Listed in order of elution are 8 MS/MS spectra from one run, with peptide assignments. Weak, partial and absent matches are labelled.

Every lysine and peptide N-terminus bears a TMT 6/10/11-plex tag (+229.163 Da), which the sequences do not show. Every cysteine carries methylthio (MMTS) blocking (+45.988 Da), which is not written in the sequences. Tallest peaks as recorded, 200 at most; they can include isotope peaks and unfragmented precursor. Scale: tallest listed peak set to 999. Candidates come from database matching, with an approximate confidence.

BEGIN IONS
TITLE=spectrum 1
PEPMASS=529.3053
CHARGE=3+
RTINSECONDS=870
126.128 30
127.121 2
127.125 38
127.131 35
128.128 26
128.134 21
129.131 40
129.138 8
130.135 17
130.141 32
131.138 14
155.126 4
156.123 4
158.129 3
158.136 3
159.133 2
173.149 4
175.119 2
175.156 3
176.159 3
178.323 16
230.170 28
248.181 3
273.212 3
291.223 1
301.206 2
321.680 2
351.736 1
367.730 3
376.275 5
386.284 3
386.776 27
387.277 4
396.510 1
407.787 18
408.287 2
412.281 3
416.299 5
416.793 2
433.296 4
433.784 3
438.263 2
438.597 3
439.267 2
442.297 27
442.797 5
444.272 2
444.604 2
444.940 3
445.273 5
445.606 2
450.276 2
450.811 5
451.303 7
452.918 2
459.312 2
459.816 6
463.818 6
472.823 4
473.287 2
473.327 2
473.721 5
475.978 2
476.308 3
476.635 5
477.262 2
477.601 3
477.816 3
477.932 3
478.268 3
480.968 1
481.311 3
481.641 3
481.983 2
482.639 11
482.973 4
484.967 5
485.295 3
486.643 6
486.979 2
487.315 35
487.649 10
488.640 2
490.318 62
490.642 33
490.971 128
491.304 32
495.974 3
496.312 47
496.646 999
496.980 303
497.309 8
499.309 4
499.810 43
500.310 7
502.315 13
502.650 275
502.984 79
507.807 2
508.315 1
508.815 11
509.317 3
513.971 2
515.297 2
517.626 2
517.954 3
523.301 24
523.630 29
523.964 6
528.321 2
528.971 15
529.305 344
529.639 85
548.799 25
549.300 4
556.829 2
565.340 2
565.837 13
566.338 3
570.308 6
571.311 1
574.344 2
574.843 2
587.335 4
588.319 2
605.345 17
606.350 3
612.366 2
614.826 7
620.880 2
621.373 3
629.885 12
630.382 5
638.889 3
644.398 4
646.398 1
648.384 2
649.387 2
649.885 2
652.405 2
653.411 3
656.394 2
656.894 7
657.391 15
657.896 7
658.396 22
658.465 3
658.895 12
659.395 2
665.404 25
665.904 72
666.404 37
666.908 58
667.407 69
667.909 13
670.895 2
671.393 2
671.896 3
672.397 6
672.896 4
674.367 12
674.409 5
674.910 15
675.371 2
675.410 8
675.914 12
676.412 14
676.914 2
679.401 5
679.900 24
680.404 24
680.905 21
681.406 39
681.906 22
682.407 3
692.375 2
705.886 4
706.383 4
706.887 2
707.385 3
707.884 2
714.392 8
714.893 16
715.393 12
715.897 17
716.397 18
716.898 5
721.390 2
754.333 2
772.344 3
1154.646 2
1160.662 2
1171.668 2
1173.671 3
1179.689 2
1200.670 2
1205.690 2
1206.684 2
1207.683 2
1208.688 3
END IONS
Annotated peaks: parent-H3PO4³⁺ = 496.646 | parent³⁺ = 529.305 | parent-H3PO4³⁺ iso1 = 496.980 | parent³⁺ iso1 = 529.639 | y3 = 490.318 | b5-H3PO4²⁺ = 499.810 | reporter = 129.131 | reporter = 127.125 | reporter = 127.131 | reporter = 130.141 | reporter = 126.128 | parent-NH3³⁺ = 523.630 | whole tag = 230.170 | b4-H3PO4²⁺ = 442.297 | reporter = 128.128 | b5²⁺ = 548.799 | parent-H2O³⁺ = 523.301 | reporter = 128.134 | b3²⁺ = 407.787 | y4 = 605.345 | reporter = 130.135 | reporter = 131.138 | y5-H3PO4 = 674.367 | reporter = 129.138 | b5-H3PO4²⁺ iso1 = 500.310 | parent-NH3³⁺ iso1 = 523.964 | y1 = 376.275 | b4-H3PO4²⁺ iso1 = 442.797 | y4-H2O = 587.335 | y2 = 433.296 | b5²⁺ iso1 = 549.300 | a1 = 273.212 | y4 iso1 = 606.350 | y5 = 772.344 | b2 = 658.465 | y4-NH3 = 588.319 | reporter = 127.121 | b3²⁺ iso1 = 408.287 | b7-H3PO4²⁺ = 556.829 | y3-NH3 = 473.287 | y5-H3PO4 iso1 = 675.371 | y5-H2O = 754.333 | b1 = 301.206
Peptide: AKRS[+79.9663]DGGK (50%)

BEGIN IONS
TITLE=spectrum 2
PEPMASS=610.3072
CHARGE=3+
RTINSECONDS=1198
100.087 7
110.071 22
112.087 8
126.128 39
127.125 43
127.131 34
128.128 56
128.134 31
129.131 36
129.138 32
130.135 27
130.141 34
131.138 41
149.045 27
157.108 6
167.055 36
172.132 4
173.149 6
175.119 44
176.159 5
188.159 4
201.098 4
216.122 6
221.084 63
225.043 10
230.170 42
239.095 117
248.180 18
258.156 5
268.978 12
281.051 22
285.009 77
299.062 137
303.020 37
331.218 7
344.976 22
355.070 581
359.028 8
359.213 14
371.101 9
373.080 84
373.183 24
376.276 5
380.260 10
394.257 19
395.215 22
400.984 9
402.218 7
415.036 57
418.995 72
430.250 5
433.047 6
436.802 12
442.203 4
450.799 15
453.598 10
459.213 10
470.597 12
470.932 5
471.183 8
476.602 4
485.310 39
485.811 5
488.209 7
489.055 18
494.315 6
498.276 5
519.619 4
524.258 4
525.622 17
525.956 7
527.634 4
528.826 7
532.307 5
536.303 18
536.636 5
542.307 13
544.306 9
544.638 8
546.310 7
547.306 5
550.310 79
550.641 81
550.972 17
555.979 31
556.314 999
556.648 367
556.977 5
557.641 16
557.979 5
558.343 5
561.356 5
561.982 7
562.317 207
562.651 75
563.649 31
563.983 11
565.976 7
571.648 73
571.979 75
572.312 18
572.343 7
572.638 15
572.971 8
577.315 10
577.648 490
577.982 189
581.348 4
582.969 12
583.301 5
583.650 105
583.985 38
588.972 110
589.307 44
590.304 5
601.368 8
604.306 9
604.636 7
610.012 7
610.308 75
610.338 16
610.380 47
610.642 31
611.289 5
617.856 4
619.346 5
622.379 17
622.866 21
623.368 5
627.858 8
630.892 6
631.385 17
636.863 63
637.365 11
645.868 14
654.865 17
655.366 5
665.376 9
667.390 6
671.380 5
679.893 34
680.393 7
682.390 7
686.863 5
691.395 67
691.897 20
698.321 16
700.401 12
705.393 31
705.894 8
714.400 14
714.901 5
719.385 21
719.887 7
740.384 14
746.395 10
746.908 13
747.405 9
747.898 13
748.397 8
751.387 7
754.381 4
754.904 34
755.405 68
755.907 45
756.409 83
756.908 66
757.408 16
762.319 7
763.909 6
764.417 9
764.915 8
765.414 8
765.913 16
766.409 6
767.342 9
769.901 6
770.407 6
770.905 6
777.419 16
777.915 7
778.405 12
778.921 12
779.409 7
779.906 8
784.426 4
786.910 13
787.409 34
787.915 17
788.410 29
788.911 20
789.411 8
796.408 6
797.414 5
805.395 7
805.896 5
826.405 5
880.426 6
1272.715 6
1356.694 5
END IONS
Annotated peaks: no ion series assigned
Peptide: unknown

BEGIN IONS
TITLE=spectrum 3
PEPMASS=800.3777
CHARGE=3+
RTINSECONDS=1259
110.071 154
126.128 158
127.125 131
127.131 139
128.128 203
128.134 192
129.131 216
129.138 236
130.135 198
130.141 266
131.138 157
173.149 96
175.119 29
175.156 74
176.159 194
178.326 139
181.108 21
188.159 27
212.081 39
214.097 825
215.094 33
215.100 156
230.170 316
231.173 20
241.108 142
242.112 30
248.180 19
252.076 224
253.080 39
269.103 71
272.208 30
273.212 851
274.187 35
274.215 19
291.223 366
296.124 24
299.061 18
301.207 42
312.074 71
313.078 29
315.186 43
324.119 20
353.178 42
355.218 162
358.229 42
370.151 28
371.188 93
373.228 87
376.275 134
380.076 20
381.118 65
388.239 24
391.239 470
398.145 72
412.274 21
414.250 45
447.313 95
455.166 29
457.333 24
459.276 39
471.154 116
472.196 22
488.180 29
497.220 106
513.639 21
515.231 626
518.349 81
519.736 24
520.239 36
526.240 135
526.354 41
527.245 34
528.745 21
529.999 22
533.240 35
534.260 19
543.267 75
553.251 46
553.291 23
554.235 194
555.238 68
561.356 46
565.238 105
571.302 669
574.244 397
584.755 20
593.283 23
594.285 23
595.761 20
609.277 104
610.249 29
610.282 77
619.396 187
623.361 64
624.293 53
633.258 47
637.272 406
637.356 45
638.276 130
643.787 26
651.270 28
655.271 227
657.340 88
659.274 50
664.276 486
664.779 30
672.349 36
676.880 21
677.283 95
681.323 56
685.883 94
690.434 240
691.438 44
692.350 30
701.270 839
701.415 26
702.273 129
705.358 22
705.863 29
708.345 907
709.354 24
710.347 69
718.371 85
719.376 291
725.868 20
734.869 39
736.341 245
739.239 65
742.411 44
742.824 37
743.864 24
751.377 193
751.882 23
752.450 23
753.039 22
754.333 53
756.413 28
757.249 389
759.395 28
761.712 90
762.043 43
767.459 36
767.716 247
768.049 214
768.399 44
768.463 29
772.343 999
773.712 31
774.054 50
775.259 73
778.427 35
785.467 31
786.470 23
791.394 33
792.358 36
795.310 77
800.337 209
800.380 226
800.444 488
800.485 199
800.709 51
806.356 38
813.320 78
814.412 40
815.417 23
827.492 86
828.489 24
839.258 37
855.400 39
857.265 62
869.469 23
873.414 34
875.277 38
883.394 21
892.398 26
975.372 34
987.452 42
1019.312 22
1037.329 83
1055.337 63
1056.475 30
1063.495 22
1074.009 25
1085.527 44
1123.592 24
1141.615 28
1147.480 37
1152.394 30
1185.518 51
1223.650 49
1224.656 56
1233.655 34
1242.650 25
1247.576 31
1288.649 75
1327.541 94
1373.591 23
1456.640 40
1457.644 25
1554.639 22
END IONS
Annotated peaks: a1 = 273.212 | whole tag = 230.170 | reporter = 130.141 | parent-H3PO4³⁺ = 767.716 | y5 = 690.434 | reporter = 129.138 | parent³⁺ = 800.380 | reporter = 129.131 | parent-H3PO4³⁺ iso1 = 768.049 | reporter = 128.128 | reporter = 130.135 | reporter = 128.134 | y4 = 619.396 | reporter = 126.128 | reporter = 131.138 | H immonium = 110.071 | reporter = 127.131 | y1 = 376.275 | reporter = 127.125 | y2 = 447.313 | b5 = 657.340 | y6 = 827.492 | y3 = 518.349 | parent³⁺ iso1 = 800.709 | b10-H2O = 1185.518 | y6²⁺ = 414.250 | y5 iso1 = 691.438 | b8 = 987.452 | b1 = 301.207 | b7-H2O = 855.400 | b14-H3PO4²⁺ = 806.356 | b7 = 873.414 | b9-H2O = 1056.475 | b16-H3PO4²⁺ = 892.398 | b2 = 388.239 | y6 iso1 = 828.489 | b12-H3PO4 = 1373.591 | whole tag iso1 = 231.173 | a1 iso1 = 274.215
Peptide: ASGPDSENSETS[+79.9663]THATAAK (30%); ASGPDSENS[+79.9663]ETSTHATAAK (20%); ASGPDS[+79.9663]ENSETSTHATAAK (20%); ASGPDSENSET[+79.9663]STHATAAK (10%)
Same sequence; the site is what is uncertain.

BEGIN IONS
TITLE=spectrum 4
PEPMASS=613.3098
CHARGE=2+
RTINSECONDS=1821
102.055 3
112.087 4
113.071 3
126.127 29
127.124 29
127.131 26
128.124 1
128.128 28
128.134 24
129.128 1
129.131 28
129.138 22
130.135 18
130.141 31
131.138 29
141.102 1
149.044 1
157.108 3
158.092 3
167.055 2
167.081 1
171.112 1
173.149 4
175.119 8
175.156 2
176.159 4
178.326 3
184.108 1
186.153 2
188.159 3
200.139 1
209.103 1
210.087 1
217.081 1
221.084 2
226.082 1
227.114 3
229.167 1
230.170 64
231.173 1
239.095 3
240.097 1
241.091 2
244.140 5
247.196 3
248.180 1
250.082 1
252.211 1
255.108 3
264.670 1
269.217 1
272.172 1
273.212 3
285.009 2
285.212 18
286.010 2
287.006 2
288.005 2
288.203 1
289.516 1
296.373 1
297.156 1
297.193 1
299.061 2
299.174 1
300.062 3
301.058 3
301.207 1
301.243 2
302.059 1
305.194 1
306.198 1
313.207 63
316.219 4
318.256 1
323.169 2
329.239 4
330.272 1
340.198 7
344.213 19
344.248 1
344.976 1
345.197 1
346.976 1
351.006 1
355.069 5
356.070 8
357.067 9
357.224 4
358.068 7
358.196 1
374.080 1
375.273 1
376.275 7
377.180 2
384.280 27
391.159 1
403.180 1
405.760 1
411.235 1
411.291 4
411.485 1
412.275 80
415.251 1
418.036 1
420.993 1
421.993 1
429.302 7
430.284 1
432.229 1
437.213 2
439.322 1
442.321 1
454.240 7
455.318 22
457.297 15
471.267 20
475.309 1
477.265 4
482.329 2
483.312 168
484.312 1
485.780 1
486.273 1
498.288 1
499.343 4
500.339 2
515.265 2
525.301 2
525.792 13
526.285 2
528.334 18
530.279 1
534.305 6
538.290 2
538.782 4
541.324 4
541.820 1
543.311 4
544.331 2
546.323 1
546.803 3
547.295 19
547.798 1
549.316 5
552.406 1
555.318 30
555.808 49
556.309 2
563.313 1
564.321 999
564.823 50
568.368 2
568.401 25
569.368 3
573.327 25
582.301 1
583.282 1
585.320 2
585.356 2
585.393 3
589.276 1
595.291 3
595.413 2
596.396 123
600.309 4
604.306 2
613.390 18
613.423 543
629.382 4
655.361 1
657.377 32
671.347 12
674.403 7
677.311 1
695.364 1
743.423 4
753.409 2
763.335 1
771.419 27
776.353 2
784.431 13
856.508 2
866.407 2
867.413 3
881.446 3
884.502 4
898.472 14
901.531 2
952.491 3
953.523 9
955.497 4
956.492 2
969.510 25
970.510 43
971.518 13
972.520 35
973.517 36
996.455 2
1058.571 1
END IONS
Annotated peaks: parent-H3PO4²⁺ = 564.321 | whole tag = 230.170 | parent-H3PO4²⁺ iso1 = 564.823 | b4 = 657.377 | reporter = 130.141 | reporter = 131.138 | reporter = 126.127 | reporter = 127.124 | reporter = 129.131 | reporter = 128.128 | b5 = 771.419 | reporter = 127.131 | reporter = 128.134 | reporter = 129.138 | y4-H3PO4 = 471.267 | b1 = 344.213 | b3 = 528.334 | reporter = 130.135 | b2 = 457.297 | y7-H3PO4 = 784.431 | y6-H3PO4 = 671.347 | b7-H3PO4 = 953.523 | y1 = 175.119 | a2 = 429.302 | y2-H3PO4 = 244.140 | a4 = 629.382 | y5-H3PO4 = 600.309 | a1 = 316.219 | R-NH3 immonium = 112.087 | b6 = 884.502 | y3-H3PO4 = 357.224 | a5 = 743.423 | y1-NH3 = 158.092 | y1-H2O = 157.108 | E immonium = 102.055 | a3 = 500.339 | a6 = 856.508 | parent-H2O²⁺ = 604.306 | b5-H2O = 753.409 | reporter = 128.124 | whole tag iso1 = 231.173 | reporter = 129.128
Peptide: NLAENIS[+79.9663]R (75%)

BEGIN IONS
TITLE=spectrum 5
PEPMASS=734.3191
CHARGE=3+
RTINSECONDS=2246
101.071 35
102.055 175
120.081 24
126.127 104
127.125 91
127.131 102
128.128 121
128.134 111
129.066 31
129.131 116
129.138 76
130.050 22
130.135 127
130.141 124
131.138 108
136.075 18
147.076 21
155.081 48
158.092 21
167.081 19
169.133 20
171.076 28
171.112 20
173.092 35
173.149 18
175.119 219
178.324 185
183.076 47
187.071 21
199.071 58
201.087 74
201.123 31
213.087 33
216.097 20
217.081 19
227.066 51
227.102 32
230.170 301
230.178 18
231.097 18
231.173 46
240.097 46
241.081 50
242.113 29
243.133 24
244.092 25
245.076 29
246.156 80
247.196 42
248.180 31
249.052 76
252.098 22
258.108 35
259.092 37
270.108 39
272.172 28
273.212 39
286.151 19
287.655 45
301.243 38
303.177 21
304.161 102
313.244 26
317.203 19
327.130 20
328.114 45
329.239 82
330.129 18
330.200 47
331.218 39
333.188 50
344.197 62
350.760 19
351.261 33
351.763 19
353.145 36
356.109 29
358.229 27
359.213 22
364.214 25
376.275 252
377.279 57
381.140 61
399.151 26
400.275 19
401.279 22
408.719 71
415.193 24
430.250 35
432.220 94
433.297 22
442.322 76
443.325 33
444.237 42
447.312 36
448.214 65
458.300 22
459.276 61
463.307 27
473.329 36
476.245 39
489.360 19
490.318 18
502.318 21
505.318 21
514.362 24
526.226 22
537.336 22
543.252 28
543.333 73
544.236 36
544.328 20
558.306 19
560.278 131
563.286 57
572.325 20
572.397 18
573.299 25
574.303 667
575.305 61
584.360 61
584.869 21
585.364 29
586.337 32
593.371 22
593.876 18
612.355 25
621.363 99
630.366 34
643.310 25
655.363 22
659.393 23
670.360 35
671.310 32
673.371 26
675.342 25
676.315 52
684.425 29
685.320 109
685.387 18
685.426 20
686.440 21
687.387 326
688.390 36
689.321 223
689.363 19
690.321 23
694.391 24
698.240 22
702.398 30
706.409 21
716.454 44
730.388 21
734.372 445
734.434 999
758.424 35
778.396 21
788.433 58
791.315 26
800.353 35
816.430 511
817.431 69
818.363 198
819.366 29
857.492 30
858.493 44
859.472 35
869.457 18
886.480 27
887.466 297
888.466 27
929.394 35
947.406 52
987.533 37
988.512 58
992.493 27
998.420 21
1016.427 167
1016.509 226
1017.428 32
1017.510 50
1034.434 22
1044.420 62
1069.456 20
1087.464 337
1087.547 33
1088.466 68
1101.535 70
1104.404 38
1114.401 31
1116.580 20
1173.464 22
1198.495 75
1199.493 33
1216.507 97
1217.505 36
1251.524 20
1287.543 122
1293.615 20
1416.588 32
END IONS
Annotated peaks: no ion series assigned
Peptide: unidentified

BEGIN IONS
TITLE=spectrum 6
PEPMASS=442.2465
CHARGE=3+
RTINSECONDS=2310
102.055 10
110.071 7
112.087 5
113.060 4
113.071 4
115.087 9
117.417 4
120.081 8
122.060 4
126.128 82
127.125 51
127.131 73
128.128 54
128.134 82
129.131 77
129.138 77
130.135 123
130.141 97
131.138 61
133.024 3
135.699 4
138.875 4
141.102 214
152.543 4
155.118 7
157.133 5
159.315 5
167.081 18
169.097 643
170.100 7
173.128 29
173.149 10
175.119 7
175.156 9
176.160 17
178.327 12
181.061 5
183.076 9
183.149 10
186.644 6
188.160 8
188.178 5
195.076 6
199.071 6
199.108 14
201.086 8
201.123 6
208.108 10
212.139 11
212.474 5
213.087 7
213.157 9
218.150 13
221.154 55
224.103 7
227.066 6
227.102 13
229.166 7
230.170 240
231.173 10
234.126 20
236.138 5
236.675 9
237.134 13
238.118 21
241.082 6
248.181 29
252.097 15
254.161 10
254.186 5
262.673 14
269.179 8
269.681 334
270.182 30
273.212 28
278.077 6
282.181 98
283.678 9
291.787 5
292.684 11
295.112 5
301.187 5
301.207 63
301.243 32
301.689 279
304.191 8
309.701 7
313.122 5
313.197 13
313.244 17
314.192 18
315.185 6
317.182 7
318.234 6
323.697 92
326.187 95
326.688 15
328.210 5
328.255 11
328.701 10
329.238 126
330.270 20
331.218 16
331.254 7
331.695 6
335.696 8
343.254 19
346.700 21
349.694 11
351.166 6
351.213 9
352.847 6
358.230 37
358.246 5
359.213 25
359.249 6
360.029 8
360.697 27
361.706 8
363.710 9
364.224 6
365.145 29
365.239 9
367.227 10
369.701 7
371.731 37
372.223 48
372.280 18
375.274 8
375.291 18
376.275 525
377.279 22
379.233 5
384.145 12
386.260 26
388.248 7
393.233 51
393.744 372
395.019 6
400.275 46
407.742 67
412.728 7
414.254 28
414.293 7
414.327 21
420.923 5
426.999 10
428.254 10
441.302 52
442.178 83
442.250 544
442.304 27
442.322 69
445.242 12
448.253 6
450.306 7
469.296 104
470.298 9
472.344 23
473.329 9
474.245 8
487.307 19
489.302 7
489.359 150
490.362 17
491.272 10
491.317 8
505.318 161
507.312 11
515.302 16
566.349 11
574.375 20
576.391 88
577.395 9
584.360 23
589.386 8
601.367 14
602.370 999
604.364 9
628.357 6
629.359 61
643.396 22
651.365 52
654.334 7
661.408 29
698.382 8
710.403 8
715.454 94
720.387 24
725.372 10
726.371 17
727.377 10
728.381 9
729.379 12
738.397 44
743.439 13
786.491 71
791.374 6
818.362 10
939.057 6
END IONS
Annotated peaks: y3 = 602.370 | y1 = 376.275 | y3²⁺ = 301.689 | whole tag = 230.170 | y2 = 505.318 | reporter = 130.135 | internal-AIP = 282.181 | reporter = 130.141 | y4 = 715.454 | reporter = 126.128 | reporter = 128.134 | reporter = 129.138 | reporter = 129.131 | reporter = 127.131 | y5 = 786.491 | reporter = 131.138 | reporter = 128.128 | reporter = 127.125 | b1 = 358.230 | y3-H2O = 584.360 | y1 iso1 = 377.279 | y2-H2O = 487.307 | internal-PE-CO = 199.108 | internal-PE = 227.102 | y3-H2O²⁺ = 292.684 | E immonium = 102.055 | whole tag iso1 = 231.173 | y1-NH3 = 359.249
Peptide: QT[+79.9663]AIPEK (90%)

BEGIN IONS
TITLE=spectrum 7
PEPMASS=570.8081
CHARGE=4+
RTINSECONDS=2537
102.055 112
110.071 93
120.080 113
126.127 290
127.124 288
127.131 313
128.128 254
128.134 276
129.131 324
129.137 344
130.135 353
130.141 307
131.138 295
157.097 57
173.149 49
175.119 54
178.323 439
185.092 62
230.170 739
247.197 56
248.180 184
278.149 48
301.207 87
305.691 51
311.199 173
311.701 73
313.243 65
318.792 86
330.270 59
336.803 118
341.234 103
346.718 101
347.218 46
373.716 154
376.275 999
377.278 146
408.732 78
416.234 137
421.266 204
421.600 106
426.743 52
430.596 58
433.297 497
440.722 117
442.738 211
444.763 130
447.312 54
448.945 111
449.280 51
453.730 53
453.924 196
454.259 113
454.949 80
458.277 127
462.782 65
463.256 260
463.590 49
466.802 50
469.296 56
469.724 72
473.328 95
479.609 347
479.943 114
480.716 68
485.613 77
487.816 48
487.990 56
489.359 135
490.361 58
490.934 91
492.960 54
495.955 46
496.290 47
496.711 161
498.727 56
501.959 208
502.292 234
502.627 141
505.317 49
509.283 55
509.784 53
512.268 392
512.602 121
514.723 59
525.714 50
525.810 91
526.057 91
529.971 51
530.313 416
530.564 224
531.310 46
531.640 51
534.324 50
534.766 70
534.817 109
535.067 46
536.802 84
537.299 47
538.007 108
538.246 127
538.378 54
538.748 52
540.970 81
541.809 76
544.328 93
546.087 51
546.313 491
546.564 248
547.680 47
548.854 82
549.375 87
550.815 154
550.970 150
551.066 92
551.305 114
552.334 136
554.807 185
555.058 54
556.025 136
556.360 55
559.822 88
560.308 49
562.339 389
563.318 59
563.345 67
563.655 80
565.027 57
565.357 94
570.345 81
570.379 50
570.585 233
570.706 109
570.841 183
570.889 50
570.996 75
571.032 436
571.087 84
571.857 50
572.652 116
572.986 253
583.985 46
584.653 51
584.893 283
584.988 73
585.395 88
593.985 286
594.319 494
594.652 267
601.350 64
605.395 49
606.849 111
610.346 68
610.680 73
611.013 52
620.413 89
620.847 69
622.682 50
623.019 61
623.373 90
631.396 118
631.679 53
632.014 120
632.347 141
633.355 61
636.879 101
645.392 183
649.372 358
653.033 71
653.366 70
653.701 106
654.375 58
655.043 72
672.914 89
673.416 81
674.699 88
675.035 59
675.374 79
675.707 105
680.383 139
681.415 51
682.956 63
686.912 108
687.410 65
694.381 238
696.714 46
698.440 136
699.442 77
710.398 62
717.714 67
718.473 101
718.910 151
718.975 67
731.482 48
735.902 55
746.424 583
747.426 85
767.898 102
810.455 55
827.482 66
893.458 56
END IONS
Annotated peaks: y1 = 376.275 | whole tag = 230.170 | y5 = 746.424 | y2 = 433.297 | parent-H3PO4⁴⁺ = 546.313 | b10³⁺ = 512.268 | y3 = 562.339 | y4 = 649.372 | reporter = 130.135 | reporter = 129.137 | reporter = 129.131 | reporter = 127.131 | reporter = 130.141 | reporter = 131.138 | reporter = 126.127 | reporter = 127.124 | reporter = 128.134 | b9³⁺ = 463.256 | reporter = 128.128 | parent-H3PO4⁴⁺ iso1 = 546.564 | b9²⁺ = 694.381 | parent-CH4SO⁴⁺ = 554.807 | b9-H3PO4²⁺ = 645.392 | y5²⁺ = 373.716 | b10-H3PO4²⁺ = 718.910 | y1 iso1 = 377.278 | b10³⁺ iso1 = 512.602 | F immonium = 120.080 | E immonium = 102.055 | b4-H3PO4²⁺ = 341.234 | b10²⁺ = 767.898 | H immonium = 110.071 | y3-H2O = 544.328 | y5 iso1 = 747.426 | b6²⁺ = 536.802 | b8²⁺ = 620.847 | y3 iso1 = 563.345 | y6 = 893.458 | parent-CH4SO⁴⁺ iso1 = 555.058 | b9³⁺ iso1 = 463.590 | b6-H3PO4²⁺ = 487.816 | b6²⁺ iso1 = 537.299
Peptide: LRLS[+79.9663]HRPAFM[+15.9949]PSEGK (95%)

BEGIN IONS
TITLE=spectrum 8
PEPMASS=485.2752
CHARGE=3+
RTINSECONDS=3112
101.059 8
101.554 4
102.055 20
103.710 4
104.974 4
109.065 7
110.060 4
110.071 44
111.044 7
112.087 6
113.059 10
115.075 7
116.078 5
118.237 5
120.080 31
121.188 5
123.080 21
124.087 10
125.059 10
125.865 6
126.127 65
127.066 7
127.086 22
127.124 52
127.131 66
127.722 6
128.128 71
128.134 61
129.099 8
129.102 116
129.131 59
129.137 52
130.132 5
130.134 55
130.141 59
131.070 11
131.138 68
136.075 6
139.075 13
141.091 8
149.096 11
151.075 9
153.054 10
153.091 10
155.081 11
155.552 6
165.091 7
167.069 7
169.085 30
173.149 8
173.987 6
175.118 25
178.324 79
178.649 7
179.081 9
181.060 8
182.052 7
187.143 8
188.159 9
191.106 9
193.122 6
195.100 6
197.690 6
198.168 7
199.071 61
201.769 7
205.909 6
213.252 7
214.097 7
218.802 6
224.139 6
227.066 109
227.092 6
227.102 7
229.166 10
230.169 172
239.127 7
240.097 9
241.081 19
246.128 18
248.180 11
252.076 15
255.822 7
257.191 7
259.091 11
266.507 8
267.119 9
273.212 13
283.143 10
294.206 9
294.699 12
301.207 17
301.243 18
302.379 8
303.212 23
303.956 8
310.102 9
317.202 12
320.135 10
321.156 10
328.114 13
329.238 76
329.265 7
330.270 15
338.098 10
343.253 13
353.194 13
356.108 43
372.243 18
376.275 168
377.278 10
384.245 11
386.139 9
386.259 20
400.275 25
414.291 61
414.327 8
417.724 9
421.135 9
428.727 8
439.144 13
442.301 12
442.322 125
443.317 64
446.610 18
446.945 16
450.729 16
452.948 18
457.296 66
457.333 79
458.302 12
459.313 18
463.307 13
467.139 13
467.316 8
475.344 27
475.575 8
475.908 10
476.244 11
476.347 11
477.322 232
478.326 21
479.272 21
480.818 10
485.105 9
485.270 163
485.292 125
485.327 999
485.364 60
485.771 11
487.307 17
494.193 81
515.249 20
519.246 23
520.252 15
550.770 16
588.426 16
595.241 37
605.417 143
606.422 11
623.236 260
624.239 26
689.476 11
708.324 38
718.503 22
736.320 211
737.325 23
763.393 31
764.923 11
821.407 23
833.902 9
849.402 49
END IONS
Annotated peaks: no ion series assigned
Peptide: no reliable match

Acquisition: The sample was prepared from Mus musculus. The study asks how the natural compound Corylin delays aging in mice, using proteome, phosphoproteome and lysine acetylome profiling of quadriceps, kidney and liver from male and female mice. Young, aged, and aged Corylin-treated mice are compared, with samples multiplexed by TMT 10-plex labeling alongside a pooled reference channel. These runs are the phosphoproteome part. Sample conditions: strain: C57BL/6J; material: quadriceps muscle; extract: TiO2 phosphopeptide enrichment (acetyl-lysine flow-through); sex: female; mixed groups: young, aged, aged + Corylin, pooled reference. Digested with trypsin. Instrument of acquisition: Orbitrap Fusion Lumos.